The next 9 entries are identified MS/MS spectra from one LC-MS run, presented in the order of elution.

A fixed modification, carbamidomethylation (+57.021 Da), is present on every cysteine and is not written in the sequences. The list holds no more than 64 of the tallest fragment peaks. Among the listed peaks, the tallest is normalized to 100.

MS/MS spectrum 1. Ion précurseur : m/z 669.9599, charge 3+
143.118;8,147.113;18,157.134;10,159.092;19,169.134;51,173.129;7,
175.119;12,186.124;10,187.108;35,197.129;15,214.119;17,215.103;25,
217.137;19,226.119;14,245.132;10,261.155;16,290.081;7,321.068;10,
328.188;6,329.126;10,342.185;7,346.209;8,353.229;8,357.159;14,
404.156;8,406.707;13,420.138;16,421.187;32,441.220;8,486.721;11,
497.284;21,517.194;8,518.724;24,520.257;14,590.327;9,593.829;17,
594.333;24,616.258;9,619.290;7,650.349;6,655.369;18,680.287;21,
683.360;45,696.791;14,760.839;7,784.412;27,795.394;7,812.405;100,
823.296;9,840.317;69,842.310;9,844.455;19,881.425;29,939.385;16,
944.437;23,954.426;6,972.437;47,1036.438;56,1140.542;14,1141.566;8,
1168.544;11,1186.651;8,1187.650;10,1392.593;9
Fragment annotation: 147.113 [y1 +K], 261.155 [y2 +N], 421.187 [y3 +C], 520.257 [y4 +V], 680.287 [y5 +C], 840.317 [y6 +C], 939.385 [y7 +V], 1036.438 [y8 +P], 518.724 [y8 2+], 353.229 [b3 +RPV], 497.284 [b5 +GS], 683.360 [b6 +W], 342.185 [b6 2+], 812.405 [b7 +E], 406.707 [b7 2+], 972.437 [b8 +C], 486.721 [b8 2+], 404.156 [y3-NH3], 823.296 [y6-NH3], 954.426 [b8-H2O], 655.369 [a6], 784.412 [a7], 944.437 [a8], 169.134 [int(PV-CO)], 197.129 [int(PV)], 290.081 [int(EC)], 321.068 [int(CC)], 357.159 [int(CPV)], 420.138 [int(VCC)], 517.194 [int(CPVC)], 616.258 [int(PVCCV)], 159.092 [imm(W)]
Possible identities: {"RPVGSWECPVCCVCNK": "99%"}
Elemental formula: C82H130N26O25S4

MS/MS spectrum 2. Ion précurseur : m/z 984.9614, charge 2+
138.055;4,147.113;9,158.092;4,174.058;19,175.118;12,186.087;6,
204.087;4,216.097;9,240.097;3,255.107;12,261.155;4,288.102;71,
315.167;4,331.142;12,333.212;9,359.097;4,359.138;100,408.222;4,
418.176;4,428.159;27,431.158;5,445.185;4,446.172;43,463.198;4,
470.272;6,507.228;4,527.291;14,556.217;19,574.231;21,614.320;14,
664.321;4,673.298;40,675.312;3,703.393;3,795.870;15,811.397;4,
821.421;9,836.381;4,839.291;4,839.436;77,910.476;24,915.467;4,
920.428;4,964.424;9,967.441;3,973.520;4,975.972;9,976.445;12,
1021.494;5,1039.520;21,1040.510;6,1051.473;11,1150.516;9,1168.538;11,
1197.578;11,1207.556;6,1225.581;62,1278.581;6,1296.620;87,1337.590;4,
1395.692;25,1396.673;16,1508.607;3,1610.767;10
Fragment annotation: 147.113 [y1 +K], 333.212 [y3 +SV], 470.272 [y4 +H], 527.291 [y5 +G], 614.320 [y6 +S], 839.436 [y8 +PQ], 910.476 [y9 +A], 1039.520 [y10 +E], 1225.581 [y12 +GE], 1296.620 [y13 +A], 1395.692 [y14 +V], 1610.767 [y16 +SQ], 174.058 [b1 +(ac)-M], 288.102 [b2 +N], 359.138 [b3 +A], 446.172 [b4 +S], 574.231 [b5 +Q], 673.298 [b6 +V], 821.421 [y8-H2O], 428.159 [b4-H2O], 556.217 [b5-H2O], 1337.590 [b13-H2O], 331.142 [a3], 418.176 [a4], 976.445 [precursor-NH3 2+], 158.092 [int(NA-CO)], 186.087 [int(NA)], 216.097 [int(SQ)], 315.167 [int(SQV)], 507.228 [int(PQSGH)]
Possible identities: {"(ac)-MNASQVAGEEAPQSGHSVK": "99%"}
Elemental formula: C80H129N25O31S

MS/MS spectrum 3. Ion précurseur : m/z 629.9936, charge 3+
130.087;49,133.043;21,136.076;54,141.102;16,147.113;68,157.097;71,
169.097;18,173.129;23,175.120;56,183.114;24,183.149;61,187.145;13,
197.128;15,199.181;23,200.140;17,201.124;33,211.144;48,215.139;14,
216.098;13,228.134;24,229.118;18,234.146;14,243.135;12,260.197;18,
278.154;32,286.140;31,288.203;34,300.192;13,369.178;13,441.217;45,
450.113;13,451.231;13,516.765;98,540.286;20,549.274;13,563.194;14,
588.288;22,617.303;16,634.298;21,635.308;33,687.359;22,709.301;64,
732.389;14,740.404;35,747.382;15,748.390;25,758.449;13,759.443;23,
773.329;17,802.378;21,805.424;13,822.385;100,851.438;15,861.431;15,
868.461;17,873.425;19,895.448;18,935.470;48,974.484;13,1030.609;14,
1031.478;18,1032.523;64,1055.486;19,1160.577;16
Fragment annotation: 147.113 [y1 +K], 278.154 [y2 +M], 441.217 [y3 +Y], 540.286 [y4 +V], 740.404 [y6 +SL], 868.461 [y7 +Q], 211.144 [b2 +LP], 805.424 [b8], 130.087 [y1-NH3], 851.438 [y7-NH3], 617.303 [b6-H2O], 183.149 [a2], 300.192 [int(SLV)], 136.076 [imm(Y)]
Possible identities: {"LPHDATLGSQQSLVYMK": "99%"}
Elemental formula: C83H134N22O26S

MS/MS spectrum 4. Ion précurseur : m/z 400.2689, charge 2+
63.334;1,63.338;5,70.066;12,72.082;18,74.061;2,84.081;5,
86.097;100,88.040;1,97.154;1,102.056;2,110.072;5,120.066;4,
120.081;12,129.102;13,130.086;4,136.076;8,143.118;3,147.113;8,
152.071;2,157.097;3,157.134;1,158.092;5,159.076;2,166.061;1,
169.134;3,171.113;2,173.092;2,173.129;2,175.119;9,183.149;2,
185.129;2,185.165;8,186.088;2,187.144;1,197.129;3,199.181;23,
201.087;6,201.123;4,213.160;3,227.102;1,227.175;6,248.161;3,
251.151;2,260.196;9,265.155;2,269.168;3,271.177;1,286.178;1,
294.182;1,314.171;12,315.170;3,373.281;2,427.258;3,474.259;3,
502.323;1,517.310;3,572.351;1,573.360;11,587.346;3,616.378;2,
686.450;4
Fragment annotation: 147.113 [y1 +K], 260.196 [y2 +L], 373.281 [y3 +I], 502.323 [y4 +E], 573.360 [y5 +A], 686.450 [y6 +L], 227.175 [b2 +LL], 427.258 [b4 +AE], 129.102 [y1-H2O], 130.086 [y1-NH3], 199.181 [a2], 157.134 [int(LA-CO)], 173.092 [int(AE-CO)], 185.129 [int(LA)], 201.087 [int(AE)], 314.171 [int(LAE)], 84.081 [imm(K-NH3)], 86.097 [imm(L/I)], 102.056 [imm(E)]
Possible identities: {"LLAEILK": "98%"}
Elemental formula: C38H70N8O10

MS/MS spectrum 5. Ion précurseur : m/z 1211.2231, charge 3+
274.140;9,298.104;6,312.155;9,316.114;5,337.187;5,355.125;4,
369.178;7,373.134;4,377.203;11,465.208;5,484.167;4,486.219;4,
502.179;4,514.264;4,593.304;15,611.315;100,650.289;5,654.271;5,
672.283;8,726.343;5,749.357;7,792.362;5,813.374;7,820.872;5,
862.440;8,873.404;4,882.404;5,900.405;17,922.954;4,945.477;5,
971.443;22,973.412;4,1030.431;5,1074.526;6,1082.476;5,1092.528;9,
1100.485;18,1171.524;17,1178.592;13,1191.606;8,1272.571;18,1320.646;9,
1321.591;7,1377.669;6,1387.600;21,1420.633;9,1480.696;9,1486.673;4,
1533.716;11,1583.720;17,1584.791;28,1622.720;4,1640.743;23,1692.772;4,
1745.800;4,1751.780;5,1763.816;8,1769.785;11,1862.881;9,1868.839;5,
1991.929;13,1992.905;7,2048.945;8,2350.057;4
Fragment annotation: 377.203 [y3 +TEK], 514.264 [y4 +H], 611.315 [y5 +P], 726.343 [y6 +D], 813.374 [y7 +S], 900.405 [y8 +S], 971.443 [y9 +A], 1100.485 [y10 +E], 1171.524 [y11 +A], 1272.571 [y12 +T], 1387.600 [y13 +D], 1486.673 [y14 +V], 1583.720 [y15 +P], 792.362 [y15 2+], 1640.743 [y16 +G], 820.872 [y16 2+], 1769.785 [y17 +E], 1868.839 [y18 +V], 1480.696 [y29 2+], 486.219 [b5], 672.283 [b7 +GE], 1420.633 [b15], 1533.716 [b16 +L], 1763.816 [b18 +TE], 882.404 [b18 2+], 1862.881 [b19 +V], 1991.929 [b20 +E], 2048.945 [b21 +G], 593.304 [y5-H2O], 1082.476 [y10-H2O], 1622.720 [y16-H2O], 1751.780 [y17-H2O], 654.271 [b7-H2O], 1745.800 [b18-H2O], 873.404 [b18-H2O 2+], 298.104 [int(EGE-H2O)], 312.155 [int(PVD)], 316.114 [int(EGE)], 369.178 [int(EPAA)], 373.134 [int(EGEG)], 465.208 [int(PHTE)]
Possible identities: {"AVEGEGEPAAAHSDVLTEVEGPVDTAEASSDPHTEK": "99%"}
Elemental formula: C151H235N41O63

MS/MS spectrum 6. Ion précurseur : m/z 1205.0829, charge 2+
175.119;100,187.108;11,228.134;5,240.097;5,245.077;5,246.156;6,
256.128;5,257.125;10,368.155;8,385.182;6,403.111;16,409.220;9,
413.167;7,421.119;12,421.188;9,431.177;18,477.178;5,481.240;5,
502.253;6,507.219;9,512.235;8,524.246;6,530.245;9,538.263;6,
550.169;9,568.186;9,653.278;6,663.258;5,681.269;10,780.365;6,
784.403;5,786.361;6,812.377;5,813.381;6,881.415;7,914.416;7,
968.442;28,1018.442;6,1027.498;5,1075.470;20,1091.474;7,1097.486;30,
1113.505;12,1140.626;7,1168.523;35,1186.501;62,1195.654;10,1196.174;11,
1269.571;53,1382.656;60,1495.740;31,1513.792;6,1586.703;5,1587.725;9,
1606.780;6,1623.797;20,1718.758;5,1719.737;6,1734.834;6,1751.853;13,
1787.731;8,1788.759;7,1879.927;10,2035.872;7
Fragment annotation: 175.119 [y1 +R], 246.156 [y2 +A], 409.220 [y3 +Y], 538.263 [y4 +E], 780.365 [y6 +NQ], 881.415 [y7 +T], 968.442 [y8 +S], 1097.486 [y9 +E], 1168.523 [y10 +A], 1269.571 [y11 +T], 1382.656 [y12 +L], 1495.740 [y13 +I], 1623.797 [y14 +Q], 1751.853 [y15 +Q], 1879.927 [y16 +Q], 187.108 [b2 +SV], 431.177 [b4 +ED], 530.245 [b5 +V], 786.361 [b7 +QQ], 914.416 [b8 +Q], 1027.498 [b9 +I], 1606.780 [y14-NH3], 1734.834 [y15-NH3], 413.167 [b4-H2O], 512.235 [b5-H2O], 502.253 [a5], 228.134 [int(VQ)], 245.077 [int(ED)], 257.125 [int(QQ)], 385.182 [int(QQQ)]
Possible identities: {"SVEDVQQQILTAESTNQEYAR": "99%"}
Elemental formula: C100H161N29O40

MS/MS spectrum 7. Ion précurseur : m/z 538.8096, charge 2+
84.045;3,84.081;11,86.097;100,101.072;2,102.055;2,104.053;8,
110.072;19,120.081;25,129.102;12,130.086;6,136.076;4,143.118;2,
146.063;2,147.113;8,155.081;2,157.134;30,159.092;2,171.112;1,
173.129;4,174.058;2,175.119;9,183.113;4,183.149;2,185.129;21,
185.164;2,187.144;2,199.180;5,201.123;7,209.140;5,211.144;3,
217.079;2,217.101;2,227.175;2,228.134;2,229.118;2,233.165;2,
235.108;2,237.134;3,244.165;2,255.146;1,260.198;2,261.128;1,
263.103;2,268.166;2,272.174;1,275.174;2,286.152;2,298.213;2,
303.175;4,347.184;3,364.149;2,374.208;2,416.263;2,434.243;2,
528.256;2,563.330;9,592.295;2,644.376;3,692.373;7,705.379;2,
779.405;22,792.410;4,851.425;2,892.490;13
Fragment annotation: 175.119 [y1 +R], 303.175 [y2 +Q], 416.263 [y3 +L], 563.330 [y4 +F], 692.373 [y5 +E], 779.405 [y6 +S], 892.490 [y7 +L], 185.129 [b2 +AL], 298.213 [b3 +L], 286.152 [y2-NH3], 157.134 [a2], 173.129 [int(LS-CO)], 183.113 [int(LS-H2O)], 199.180 [int(LL-CO)], 201.123 [int(LS)], 227.175 [int(LL)], 364.149 [int(SEF)], 84.045 [imm(E-H2O)], 86.097 [imm(L/I)], 101.072 [imm(Q)], 102.055 [imm(E)], 120.081 [imm(F)]
Possible identities: {"ALLSEFLQR": "99%"}
Elemental formula: C49H81N13O14

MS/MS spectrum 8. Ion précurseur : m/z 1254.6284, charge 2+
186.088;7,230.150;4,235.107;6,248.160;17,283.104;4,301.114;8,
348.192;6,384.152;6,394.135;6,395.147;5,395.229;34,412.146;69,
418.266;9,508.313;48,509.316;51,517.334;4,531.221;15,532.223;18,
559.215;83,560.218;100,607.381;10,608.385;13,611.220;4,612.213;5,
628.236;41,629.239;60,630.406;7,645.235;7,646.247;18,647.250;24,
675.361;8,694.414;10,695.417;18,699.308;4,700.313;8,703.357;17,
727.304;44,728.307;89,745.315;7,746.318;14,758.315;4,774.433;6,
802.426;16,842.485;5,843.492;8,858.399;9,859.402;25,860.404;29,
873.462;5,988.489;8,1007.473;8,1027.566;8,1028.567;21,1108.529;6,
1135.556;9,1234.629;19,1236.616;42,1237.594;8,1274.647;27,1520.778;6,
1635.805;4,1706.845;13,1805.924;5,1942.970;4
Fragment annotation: 418.266 [y4], 517.334 [y5 +V], 1274.647 [y12], 1520.778 [y14 +FV], 1635.805 [y15 +D], 1706.845 [y16 +A], 1805.924 [y17 +V], 1942.970 [y18 +H], 235.107 [b2 +AY], 348.192 [b3 +L], 703.357 [b6 +FAH], 802.426 [b7 +V], 873.462 [b8 +A], 988.489 [b9 +D], 1135.556 [b10 +F], 1234.629 [b11 +V], 675.361 [a6], 774.433 [a7]
Possible identities: {"AYLFAHVADFVPSEESDLVGTLK": "85%"}
Elemental formula: C116H174N26O36

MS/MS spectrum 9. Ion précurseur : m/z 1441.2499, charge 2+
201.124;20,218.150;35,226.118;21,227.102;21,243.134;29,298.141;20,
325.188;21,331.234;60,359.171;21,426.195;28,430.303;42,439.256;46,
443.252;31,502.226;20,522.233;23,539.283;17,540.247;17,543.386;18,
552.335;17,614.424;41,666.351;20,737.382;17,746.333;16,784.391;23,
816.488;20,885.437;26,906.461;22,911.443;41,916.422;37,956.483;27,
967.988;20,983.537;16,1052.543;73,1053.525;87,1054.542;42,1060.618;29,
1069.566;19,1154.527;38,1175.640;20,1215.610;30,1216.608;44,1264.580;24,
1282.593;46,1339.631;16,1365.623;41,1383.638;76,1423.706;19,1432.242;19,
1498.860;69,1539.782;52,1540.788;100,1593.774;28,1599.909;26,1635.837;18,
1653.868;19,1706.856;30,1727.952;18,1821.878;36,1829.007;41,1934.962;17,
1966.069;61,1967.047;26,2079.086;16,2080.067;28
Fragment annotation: 218.150 [y2 +AK], 331.234 [y3 +L], 430.303 [y4 +V], 543.386 [y5 +L], 614.424 [y6 +A], 816.488 [y8 +SD], 1060.618 [y10 +LM], 1175.640 [y11 +D], 1498.860 [y14 +PLL], 1599.909 [y15 +T], 1727.952 [y16 +Q], 1829.007 [y17 +T], 1966.069 [y18 +H], 983.537 [y18 2+], 540.247 [b5], 916.422 [b8 +YNV], 1154.527 [b10 +HT], 1282.593 [b11 +Q], 1383.638 [b12 +T], 1593.774 [b14 +PL], 1706.856 [b15 +L], 1821.878 [b16 +D], 911.443 [b16 2+], 1934.962 [b17 +L], 967.988 [b17 2+], 201.124 [y2-NH3], 522.233 [b5-H2O], 1264.580 [b11-H2O], 1365.623 [b12-H2O], 1432.242 [precursor-H2O 2+], 439.256 [int(PLLD)]
Possible identities: {"AAYSFYNVHTQTPLLDLMSDALVLAK": "99%"}
Elemental formula: C132H205N31O39S

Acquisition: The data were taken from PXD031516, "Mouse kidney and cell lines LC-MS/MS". Sample origin: Mus musculus. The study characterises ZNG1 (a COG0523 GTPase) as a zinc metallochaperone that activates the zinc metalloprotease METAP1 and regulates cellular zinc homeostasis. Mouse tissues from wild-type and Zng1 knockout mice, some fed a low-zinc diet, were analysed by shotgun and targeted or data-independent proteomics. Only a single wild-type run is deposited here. The sample: genotype: wild type. Proteins were cut into peptides with trypsin. How were the ions fragmented? By HCD.